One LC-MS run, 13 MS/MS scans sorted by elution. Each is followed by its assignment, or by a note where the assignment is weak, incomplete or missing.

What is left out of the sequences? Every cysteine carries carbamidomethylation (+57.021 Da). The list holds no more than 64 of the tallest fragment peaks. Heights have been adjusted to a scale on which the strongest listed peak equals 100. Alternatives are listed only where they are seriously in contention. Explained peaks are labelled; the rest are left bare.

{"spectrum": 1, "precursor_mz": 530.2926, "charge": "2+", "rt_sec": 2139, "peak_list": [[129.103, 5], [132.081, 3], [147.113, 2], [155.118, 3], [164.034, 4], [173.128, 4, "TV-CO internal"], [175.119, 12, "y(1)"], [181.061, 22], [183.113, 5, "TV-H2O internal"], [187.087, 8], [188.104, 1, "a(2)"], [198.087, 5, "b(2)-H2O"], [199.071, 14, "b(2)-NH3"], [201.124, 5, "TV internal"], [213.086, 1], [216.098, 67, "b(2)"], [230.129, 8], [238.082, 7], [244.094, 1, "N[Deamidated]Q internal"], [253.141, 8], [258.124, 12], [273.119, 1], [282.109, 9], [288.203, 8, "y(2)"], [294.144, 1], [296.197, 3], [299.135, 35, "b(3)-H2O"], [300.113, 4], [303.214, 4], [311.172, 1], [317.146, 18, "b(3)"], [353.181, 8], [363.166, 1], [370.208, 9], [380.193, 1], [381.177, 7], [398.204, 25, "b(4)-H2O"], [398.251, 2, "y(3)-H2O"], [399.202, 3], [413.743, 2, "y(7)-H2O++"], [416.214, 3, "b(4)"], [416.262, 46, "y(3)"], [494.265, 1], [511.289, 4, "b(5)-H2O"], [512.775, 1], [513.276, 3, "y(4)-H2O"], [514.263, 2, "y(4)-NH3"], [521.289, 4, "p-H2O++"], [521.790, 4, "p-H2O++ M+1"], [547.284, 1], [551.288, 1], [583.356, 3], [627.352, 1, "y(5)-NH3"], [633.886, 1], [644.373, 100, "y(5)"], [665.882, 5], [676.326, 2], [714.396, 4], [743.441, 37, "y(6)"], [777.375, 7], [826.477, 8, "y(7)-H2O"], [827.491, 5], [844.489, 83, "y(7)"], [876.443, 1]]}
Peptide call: SQTVLN[Deamidated]QLR 98%
Precursor error: -1.3 ppm

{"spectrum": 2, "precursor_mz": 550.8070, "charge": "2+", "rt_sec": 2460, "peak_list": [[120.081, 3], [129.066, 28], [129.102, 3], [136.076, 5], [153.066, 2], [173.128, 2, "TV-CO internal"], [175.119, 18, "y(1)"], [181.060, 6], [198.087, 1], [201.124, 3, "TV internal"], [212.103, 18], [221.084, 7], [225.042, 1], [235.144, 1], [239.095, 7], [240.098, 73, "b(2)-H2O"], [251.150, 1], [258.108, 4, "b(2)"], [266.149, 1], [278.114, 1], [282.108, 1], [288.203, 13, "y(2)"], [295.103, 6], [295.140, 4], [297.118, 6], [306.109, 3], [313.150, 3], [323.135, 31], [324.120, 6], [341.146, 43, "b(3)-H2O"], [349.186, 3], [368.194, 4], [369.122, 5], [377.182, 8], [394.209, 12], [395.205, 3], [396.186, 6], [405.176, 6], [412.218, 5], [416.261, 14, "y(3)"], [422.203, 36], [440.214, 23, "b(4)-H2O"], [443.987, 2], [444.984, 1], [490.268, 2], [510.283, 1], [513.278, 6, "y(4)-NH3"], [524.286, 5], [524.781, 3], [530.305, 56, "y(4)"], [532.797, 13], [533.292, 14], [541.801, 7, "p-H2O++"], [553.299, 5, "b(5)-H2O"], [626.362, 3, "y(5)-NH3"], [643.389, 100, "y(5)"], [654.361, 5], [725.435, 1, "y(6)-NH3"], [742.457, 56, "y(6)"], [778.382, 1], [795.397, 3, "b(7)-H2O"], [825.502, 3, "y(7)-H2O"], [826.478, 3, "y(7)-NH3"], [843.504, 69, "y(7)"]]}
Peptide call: [Acetyl]-SQTVLNQLR 99%
Precursor error: +0.8 ppm

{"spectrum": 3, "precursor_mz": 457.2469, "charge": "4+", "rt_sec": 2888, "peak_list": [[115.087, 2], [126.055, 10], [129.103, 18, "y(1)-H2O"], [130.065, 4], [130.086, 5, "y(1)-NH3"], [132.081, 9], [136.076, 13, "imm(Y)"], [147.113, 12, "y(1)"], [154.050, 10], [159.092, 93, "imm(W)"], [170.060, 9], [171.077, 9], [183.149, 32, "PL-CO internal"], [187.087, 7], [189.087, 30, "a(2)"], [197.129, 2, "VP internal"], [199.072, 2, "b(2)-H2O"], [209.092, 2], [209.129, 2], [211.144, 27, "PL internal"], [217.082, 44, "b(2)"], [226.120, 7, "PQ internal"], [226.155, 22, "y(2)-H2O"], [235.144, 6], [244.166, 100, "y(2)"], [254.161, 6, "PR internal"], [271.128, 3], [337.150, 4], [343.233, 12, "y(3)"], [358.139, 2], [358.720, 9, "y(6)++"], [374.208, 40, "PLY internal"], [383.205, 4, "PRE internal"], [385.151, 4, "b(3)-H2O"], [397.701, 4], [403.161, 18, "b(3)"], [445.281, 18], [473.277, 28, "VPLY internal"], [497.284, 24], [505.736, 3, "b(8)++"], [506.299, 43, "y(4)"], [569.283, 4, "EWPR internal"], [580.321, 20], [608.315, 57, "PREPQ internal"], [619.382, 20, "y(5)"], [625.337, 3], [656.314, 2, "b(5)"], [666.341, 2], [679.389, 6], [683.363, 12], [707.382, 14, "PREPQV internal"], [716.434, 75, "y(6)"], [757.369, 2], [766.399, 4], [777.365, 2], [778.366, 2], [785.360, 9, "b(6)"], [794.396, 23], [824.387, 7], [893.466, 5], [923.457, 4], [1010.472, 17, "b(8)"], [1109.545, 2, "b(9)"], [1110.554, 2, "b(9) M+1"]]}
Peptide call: SEWPREPQVPLYVPK isolated at M+1 90%

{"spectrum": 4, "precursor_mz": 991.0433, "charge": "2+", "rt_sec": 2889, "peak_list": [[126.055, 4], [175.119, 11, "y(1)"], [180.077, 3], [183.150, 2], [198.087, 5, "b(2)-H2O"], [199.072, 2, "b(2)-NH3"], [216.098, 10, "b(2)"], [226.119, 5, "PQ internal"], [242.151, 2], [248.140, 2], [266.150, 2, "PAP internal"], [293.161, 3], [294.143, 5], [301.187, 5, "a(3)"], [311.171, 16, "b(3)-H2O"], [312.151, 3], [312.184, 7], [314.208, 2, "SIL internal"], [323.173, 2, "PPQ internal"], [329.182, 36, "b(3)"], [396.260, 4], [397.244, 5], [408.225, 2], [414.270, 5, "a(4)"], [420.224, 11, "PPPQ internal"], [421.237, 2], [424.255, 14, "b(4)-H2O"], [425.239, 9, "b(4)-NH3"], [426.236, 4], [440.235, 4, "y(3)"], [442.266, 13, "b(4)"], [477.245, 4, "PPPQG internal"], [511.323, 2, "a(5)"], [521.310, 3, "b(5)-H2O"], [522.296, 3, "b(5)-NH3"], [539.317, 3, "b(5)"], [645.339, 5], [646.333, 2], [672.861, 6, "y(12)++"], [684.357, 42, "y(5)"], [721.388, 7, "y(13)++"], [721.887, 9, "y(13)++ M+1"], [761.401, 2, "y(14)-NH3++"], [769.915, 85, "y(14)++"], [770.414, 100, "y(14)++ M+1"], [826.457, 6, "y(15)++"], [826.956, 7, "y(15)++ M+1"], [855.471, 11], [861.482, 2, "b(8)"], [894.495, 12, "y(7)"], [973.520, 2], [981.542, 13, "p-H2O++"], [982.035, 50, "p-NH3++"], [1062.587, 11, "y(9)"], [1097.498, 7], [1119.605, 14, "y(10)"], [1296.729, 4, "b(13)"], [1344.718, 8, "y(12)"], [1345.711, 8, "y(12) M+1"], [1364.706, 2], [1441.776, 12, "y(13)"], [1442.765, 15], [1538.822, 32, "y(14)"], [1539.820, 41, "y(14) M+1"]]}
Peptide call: QSILPPPQGPAPIPFQHR isolated at M+1 90%

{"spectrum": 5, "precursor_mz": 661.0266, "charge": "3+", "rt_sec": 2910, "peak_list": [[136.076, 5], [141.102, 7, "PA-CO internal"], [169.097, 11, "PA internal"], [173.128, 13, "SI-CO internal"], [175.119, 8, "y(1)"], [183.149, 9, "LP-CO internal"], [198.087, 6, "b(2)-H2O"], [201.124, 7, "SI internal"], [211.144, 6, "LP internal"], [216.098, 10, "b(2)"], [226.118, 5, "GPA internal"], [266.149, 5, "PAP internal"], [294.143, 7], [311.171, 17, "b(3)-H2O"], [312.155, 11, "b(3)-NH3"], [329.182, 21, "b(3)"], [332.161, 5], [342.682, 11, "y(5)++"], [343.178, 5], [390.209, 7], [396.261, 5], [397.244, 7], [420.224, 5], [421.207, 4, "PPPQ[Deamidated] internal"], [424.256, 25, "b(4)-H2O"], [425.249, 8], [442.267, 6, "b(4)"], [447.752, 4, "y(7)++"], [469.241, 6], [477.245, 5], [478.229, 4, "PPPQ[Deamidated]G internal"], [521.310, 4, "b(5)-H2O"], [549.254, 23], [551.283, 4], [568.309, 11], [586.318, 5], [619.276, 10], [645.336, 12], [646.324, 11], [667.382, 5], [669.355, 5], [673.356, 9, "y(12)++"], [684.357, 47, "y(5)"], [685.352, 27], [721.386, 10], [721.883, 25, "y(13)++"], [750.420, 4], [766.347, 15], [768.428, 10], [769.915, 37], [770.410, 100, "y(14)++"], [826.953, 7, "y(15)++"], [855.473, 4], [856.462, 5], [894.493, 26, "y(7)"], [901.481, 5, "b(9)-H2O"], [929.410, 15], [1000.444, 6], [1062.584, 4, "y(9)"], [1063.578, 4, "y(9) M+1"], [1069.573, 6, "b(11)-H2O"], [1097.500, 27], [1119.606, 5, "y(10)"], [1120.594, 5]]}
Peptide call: QSILPPPQ[Deamidated]GPAPIPFQHR 99%
Precursor error: -0.1 ppm

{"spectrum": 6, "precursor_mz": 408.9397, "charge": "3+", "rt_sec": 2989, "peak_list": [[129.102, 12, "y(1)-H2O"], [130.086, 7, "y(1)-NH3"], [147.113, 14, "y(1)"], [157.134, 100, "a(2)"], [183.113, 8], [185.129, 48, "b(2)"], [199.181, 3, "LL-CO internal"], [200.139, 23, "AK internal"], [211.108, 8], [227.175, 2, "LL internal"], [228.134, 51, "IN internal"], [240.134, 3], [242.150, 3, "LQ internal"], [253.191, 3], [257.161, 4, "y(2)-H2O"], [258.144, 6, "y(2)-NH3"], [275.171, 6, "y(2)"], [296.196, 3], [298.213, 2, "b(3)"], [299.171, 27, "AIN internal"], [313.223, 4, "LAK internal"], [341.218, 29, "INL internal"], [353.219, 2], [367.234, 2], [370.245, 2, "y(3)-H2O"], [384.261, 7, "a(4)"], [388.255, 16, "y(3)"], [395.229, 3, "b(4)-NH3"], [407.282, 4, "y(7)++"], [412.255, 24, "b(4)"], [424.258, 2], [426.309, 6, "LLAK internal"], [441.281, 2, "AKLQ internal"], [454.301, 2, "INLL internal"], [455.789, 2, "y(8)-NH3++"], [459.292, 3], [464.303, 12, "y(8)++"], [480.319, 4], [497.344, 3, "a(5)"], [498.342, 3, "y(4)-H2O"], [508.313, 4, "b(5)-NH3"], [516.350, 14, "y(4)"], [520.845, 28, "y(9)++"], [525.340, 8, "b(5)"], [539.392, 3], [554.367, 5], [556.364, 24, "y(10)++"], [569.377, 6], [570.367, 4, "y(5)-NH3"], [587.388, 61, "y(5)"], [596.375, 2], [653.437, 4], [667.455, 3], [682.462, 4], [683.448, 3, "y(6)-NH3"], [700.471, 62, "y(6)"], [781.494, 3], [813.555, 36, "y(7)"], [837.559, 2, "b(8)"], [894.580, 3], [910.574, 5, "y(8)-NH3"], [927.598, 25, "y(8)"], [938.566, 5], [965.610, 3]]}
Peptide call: LAINLLAKLQK 99%
Precursor error: +0.6 ppm

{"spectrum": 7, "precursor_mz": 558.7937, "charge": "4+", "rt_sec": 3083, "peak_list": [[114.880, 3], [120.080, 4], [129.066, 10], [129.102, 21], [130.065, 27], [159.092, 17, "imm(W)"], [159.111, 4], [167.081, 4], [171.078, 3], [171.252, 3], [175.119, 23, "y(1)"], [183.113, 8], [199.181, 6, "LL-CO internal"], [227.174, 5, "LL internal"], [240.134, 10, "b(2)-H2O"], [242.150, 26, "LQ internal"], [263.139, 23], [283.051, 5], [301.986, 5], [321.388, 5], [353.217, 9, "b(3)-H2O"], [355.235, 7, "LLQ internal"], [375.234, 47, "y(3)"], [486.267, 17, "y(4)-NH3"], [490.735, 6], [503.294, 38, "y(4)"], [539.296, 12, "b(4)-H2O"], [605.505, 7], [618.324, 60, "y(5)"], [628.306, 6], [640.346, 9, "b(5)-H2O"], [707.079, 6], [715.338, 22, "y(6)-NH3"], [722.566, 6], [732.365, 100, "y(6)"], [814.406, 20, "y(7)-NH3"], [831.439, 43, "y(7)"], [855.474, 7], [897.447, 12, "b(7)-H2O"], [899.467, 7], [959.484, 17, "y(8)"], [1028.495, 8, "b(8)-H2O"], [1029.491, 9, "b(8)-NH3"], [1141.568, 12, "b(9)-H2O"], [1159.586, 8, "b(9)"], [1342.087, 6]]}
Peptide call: EKIWTQEMLLQVNDQSLR isolated at M+1 90%

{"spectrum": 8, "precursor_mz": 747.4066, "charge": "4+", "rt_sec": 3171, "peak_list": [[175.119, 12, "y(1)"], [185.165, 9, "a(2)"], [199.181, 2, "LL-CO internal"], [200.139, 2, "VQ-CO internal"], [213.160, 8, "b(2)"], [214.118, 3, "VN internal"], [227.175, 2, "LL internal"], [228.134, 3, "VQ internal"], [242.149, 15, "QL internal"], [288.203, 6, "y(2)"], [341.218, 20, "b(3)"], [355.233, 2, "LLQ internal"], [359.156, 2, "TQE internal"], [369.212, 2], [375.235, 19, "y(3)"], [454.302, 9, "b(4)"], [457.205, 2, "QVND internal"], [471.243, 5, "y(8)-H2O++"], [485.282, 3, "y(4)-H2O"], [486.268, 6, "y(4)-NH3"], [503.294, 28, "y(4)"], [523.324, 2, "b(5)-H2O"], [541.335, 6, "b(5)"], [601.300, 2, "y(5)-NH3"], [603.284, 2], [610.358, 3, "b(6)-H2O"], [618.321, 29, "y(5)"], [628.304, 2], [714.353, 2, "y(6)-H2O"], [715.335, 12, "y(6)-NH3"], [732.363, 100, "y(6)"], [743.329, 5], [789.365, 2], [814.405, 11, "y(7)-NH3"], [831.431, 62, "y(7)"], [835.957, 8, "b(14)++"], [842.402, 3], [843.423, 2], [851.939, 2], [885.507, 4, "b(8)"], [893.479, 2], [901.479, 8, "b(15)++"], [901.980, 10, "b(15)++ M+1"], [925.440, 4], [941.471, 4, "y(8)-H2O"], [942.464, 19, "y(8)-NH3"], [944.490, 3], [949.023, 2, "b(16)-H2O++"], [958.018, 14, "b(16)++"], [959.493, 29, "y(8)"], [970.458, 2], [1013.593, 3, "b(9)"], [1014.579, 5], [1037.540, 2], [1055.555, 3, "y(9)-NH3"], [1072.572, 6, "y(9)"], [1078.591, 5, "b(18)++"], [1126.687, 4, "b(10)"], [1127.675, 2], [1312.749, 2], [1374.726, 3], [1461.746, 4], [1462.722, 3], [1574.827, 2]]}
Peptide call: LVQLSSKEKIWTQEMLLQVNDQSLR 99%
Precursor error: +0.5 ppm

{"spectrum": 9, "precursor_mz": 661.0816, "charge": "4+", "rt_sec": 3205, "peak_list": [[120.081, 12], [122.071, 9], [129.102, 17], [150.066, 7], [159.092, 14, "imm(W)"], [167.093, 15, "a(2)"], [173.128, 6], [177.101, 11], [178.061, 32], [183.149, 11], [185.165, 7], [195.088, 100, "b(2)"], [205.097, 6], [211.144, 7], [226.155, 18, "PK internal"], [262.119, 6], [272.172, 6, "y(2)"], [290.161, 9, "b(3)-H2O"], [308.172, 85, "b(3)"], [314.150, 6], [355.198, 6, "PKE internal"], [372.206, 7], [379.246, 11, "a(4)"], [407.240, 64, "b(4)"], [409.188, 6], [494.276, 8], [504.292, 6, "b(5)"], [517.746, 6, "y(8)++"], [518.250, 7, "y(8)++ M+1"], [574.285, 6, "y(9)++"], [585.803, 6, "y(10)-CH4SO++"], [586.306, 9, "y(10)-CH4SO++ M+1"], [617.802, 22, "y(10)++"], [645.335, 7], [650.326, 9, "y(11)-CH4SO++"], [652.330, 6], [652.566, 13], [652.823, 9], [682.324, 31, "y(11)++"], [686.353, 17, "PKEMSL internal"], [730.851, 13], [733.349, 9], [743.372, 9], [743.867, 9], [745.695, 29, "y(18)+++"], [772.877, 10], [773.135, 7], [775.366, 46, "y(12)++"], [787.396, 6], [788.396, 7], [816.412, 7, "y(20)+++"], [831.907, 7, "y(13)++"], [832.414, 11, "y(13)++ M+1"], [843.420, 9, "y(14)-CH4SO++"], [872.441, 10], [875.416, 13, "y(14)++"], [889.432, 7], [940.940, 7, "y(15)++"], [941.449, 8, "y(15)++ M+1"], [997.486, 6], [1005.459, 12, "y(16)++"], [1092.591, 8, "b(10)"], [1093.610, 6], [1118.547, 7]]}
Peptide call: GHLVPKEMSLWESLGESWM[Oxidation]RPR 99%
Precursor error: +1.2 ppm

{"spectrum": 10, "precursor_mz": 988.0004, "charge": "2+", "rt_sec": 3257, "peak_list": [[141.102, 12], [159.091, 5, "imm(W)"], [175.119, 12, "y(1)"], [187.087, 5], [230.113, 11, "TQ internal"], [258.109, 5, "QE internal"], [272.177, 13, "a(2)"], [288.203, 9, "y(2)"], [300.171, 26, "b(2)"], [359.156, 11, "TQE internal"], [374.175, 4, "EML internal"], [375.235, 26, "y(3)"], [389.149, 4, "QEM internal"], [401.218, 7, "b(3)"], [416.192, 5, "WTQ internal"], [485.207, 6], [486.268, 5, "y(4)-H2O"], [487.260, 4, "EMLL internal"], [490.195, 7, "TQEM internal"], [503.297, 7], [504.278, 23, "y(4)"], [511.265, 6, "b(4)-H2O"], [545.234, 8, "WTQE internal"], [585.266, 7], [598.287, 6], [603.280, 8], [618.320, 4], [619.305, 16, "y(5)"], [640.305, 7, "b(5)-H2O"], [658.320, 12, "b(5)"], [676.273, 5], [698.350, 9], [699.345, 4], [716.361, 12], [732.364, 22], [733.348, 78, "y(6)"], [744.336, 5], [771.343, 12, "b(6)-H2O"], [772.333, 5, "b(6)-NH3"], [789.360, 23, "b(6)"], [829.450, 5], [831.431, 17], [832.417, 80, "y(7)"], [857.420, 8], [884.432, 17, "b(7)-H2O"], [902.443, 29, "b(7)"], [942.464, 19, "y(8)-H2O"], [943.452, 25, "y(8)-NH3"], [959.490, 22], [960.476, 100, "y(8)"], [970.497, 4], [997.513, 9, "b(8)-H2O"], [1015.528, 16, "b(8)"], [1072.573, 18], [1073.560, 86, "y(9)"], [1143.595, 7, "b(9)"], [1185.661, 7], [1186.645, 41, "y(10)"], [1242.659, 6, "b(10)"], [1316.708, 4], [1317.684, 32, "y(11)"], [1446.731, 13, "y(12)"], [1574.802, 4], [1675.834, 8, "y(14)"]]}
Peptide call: IWTQEMLLQVNDQ[Deamidated]SLR 80%; or IWTQEMLLQVN[Deamidated]DQSLR 20%

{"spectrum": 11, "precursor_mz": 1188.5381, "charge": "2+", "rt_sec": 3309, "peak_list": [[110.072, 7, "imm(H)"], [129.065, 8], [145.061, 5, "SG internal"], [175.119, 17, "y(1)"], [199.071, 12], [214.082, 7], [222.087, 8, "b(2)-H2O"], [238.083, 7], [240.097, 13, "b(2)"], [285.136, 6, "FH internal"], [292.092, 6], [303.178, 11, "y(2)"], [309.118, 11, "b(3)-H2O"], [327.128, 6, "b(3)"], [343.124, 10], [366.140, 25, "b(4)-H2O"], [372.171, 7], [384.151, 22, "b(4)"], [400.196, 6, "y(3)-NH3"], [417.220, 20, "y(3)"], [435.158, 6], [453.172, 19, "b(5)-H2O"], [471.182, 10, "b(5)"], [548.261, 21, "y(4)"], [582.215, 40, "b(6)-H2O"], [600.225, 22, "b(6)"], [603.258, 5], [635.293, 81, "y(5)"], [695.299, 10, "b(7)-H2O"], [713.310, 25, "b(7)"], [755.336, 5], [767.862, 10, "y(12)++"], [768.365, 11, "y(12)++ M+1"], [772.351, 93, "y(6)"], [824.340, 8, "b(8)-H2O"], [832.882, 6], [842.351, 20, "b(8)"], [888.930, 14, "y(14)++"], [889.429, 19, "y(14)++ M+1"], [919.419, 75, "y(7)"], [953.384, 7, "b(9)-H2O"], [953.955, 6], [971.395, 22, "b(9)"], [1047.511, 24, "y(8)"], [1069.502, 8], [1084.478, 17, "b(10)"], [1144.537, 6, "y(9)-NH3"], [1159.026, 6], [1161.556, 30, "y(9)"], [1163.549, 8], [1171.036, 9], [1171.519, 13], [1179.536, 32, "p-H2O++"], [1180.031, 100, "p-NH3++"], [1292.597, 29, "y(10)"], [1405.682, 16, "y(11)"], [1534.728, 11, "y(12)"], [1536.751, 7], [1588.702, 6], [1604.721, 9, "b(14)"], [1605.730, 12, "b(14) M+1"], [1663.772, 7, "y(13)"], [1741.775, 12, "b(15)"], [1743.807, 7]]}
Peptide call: [Gln->pyro-Glu]-QQSGSELEELMNKFHSMNQR 99%
Precursor error: -0.7 ppm

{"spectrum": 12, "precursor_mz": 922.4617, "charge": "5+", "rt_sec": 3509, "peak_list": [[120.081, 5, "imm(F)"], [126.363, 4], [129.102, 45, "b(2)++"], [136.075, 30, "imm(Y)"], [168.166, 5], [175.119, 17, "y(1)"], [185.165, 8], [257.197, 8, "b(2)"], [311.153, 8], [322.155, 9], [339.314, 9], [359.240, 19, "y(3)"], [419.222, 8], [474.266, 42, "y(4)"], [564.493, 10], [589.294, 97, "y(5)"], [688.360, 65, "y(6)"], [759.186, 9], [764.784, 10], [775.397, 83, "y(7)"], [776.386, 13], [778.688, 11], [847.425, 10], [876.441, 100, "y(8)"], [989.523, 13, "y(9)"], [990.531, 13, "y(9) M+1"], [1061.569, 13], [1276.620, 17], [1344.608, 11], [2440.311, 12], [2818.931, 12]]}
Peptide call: KKYSNSNVIMHETSQYHVQHLATFIMDKSEAITSVDDAIR isolated at M+1 85%

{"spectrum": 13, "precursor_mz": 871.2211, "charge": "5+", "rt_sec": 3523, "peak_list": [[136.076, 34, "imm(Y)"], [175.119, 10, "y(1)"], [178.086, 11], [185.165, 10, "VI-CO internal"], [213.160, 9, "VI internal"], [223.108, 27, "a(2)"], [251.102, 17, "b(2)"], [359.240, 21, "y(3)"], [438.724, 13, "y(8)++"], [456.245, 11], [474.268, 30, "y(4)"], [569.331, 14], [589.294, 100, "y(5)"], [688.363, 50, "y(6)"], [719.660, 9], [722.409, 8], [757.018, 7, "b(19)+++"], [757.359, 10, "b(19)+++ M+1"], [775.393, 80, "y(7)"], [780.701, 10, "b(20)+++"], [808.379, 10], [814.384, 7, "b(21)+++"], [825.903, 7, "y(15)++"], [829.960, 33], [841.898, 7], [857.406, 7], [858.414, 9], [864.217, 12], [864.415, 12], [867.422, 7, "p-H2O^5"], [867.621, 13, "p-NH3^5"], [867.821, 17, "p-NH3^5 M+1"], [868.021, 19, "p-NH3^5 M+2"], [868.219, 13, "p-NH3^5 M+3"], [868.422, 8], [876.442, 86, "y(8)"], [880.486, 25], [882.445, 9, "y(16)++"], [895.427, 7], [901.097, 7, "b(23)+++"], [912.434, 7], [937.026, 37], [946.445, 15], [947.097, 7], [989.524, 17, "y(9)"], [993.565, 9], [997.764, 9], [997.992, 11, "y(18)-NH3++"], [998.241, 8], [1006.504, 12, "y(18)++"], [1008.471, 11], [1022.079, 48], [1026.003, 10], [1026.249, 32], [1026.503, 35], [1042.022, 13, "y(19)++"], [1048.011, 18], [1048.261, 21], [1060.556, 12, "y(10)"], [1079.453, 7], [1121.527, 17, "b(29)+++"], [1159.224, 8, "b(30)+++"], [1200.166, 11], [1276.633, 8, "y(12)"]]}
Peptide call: YSNSNVIMHETSQYHVQHLATFIMDKSEAITSVDDAIR isolated at M+1 85%

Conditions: Derived from Homo sapiens. Digestion: trypsin. Fragmentation used: HCD.